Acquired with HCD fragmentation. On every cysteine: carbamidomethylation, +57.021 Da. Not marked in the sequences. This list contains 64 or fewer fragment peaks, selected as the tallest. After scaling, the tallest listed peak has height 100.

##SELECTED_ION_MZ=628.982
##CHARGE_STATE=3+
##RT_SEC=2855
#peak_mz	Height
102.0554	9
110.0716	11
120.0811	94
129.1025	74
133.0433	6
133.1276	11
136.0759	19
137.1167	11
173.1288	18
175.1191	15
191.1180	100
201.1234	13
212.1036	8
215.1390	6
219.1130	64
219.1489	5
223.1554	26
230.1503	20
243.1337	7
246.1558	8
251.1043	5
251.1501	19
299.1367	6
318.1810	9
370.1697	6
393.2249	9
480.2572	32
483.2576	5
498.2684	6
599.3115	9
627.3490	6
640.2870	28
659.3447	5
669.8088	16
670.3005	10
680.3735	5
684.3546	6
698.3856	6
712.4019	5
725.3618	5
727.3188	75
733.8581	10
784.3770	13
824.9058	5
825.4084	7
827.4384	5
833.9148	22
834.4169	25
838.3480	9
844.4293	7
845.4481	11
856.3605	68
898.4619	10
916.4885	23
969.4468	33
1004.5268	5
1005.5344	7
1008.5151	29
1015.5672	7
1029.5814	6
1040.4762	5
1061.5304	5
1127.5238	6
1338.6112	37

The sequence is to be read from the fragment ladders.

Precursor m/z = 628.982, charge = 3+, neutral mass = 1883.924 Da.

y ions read from the C-terminal end; the starting point is water plus a proton (19.018):
y1 175.1191: +156.1013 = R
y2 246.1558: +71.0367 = A
y3 393.2249: +147.0691 = F
y4 480.2572: +87.0323 = S
y5 640.2870: +160.0298 = C(+57.02)
y6 727.3188: +87.0318 = S
y7 856.3605: +129.0417 = E
y8 969.4468: +113.0863 = L/I
y9 1040.4762: +71.0294 = A
y10 1127.5238: +87.0476 = S
y12 1338.6112: +211.0874 = a mass that would fit N + P
Last y ion to MH+: 546.32 = a stretch of undetermined residues

The b ladder begins at 1.007 (a proton) and is read from the N-terminus:
b2 219.1130: +218.1057 = a mass that would fit A + F
b3 318.1810: +99.0680 = V
b ion 845.4481: +527.2671 = a stretch of undetermined residues
b ion 916.4885: +71.0404 = A
b ion 1029.5814: +113.0929 = L/I

From b 318.1810, y 1338.6112 and the neutral mass: 229.15 = a mass that would fit K + T

Combined: <gap 218.1057>V<gap 229.15><gap 211.0874>SALESCSFAR. These steps give only the mass of each gap. L is written for L/I.

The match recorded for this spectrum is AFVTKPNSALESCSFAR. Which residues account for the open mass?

The gap of 218.1057 is AF, calculated 218.106.
The gap of 229.15 is TK, calculated 229.143.
The gap of 211.0874 is PN, calculated 211.096.
The peptide's calculated mass is 1883.920 Da.

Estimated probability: 99%
Peak labels:
- E immonium, 102.0554
- F immonium, 120.0811
- C(cam) immonium, 133.0433
- int(VT-28), 173.1288
- y1, 175.1191
- a2, 191.1180
- int(VT), 201.1234
- int(PN), 212.1036
- int(LE-28), 215.1390
- b2, 219.1130
- int(TK), 230.1503
- int(LE), 243.1337
- y2, 246.1558
- int(PNS), 299.1367
- b3, 318.1810
- int(PNSA), 370.1697
- y3, 393.2249
- y4, 480.2572
- int(PNSAL), 483.2576
- b6-17, 627.3490
- y5, 640.2870
- y12^2, 669.8088
- y6, 727.3188
- y13^2, 733.8581
- y14^2, 784.3770
- y15-18^2, 824.9058
- y15-17^2, 825.4084
- b8-18, 827.4384
- y15^2, 833.9148
- y15^2 13C, 834.4169
- y7-18, 838.3480
- b8, 845.4481
- y7, 856.3605
- b9, 916.4885
- y8, 969.4468
- b10, 1029.5814
- y9, 1040.4762
- y10, 1127.5238
- y12, 1338.6112